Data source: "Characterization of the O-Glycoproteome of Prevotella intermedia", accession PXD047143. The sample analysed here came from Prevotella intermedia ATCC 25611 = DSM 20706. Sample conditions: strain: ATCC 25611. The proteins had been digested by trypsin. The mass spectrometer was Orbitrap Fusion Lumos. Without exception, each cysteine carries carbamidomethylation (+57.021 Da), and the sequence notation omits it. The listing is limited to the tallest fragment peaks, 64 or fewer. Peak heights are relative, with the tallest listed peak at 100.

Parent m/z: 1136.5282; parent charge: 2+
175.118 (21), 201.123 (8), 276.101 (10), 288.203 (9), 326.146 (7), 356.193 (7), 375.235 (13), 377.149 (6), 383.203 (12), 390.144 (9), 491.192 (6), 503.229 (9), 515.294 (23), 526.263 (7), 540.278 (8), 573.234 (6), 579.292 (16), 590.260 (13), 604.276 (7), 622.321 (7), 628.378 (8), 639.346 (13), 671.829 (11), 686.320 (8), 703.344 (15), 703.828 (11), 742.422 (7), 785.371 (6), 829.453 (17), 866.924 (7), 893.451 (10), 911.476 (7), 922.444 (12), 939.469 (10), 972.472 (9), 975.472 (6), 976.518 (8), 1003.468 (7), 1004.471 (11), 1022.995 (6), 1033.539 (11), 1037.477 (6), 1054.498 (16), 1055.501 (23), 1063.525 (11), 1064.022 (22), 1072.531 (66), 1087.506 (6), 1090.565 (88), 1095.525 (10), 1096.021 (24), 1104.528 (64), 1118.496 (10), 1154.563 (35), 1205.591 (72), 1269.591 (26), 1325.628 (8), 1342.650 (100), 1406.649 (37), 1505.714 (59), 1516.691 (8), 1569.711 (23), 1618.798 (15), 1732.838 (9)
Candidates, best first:
1) VTM(+15.99)QNLYHDGGFSNIGM(+15.99)SLR 99%
Mods: oxidation on M3 and oxidation on M17 | Molecular formula: C96H150N28O32S2 | Precursor error: +0.3 ppm | Cleavages seen: 11 of 19 | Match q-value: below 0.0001 | Measured neutral mass: 2271.042 Da | Residues whose order the peaks leave open: V1-T2, M3-N5, G10-F12, S13-I15, G16-M17
Identified fragments: 1342.650 [y13-CH4SO]; 1090.565 [y11-CH4SO]; 1205.591 [y12-CH4SO]; 1104.528 [parent-CH4SO^2]; 1505.714 [y14-CH4SO]; 1406.649 [y13]; 1154.563 [y11]; 1269.591 [y12]; 1569.711 [y14]; 515.294 [y5-CH4SO]; 175.118 [y1]; 829.453 [y8-CH4SO]; 579.292 [y5]; 1054.498 [b9-CH4SO]; 703.344 [b6]; 1618.798 [y15-CH4SO]; 590.260 [b5]; 375.235 [y3]; 639.346 [b6-CH4SO]; 1033.539 [y10-CH4SO]; 703.828 [y13^2]; 671.829 [y13-CH4SO^2]; 1118.496 [b9]; 939.469 [b8-CH4SO]; 893.451 [y8]; 1732.838 [y16-CH4SO]; 390.144 [M(+15.99)QN internal]; 288.203 [y2]; 503.229 [M(+15.99)QNL internal]; 1516.691 [b14-CH4SO]; 628.378 [y6-CH4SO]; 976.518 [y9-CH4SO]; 201.123 [b2]; 686.320 [b6-NH3]; 526.263 [b5-CH4SO]; 1003.468 [b8]; 742.422 [y7-CH4SO]; 356.193 [QNL internal]; 573.234 [b5-NH3]; 491.192 [TM(+15.99)QN internal]; 377.149 [TM(+15.99)Q internal]; 975.472 [a8]